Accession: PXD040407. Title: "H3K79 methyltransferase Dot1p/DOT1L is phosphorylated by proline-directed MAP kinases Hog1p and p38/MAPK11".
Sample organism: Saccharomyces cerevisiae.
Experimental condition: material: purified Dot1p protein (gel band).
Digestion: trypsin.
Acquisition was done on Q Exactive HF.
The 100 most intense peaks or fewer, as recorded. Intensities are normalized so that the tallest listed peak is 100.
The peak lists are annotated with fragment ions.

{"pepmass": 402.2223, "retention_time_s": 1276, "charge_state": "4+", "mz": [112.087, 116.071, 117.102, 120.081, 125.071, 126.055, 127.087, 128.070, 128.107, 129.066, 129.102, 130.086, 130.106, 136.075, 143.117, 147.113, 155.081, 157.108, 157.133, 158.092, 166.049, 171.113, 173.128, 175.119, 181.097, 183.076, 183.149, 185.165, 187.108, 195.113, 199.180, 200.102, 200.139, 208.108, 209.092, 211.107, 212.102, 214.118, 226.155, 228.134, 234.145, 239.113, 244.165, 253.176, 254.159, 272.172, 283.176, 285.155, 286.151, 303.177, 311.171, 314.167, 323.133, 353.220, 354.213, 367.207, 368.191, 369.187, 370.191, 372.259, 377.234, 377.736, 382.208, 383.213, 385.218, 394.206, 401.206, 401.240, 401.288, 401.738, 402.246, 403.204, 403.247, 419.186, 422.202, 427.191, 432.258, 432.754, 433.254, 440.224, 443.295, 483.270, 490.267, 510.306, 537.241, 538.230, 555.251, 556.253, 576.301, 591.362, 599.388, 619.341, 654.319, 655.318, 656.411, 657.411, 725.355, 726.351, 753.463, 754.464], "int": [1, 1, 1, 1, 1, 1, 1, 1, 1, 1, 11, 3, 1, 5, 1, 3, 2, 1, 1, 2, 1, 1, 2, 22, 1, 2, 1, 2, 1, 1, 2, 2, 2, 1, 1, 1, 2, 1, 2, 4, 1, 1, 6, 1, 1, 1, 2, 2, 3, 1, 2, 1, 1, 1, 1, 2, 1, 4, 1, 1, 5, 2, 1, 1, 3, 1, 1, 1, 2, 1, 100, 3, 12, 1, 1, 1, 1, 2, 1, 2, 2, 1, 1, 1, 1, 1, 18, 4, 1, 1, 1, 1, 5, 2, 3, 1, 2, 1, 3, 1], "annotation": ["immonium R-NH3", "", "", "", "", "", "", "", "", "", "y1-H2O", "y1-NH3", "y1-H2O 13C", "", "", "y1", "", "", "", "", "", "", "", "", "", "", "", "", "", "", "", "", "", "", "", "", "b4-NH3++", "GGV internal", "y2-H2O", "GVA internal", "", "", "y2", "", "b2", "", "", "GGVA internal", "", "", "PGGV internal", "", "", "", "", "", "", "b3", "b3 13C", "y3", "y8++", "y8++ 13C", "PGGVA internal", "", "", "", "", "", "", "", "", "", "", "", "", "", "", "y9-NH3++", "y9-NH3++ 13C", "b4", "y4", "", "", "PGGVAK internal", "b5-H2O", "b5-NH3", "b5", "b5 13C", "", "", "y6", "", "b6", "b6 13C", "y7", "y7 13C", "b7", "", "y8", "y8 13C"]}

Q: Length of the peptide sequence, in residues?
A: Peptide length = 16 residues.

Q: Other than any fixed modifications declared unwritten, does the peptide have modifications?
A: Negative.

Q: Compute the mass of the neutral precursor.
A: Computed: 1604.860 Da. Method: (m/z − 1.00728) × 4.

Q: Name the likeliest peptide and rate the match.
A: RPDADVAQPGGVAKPK 99%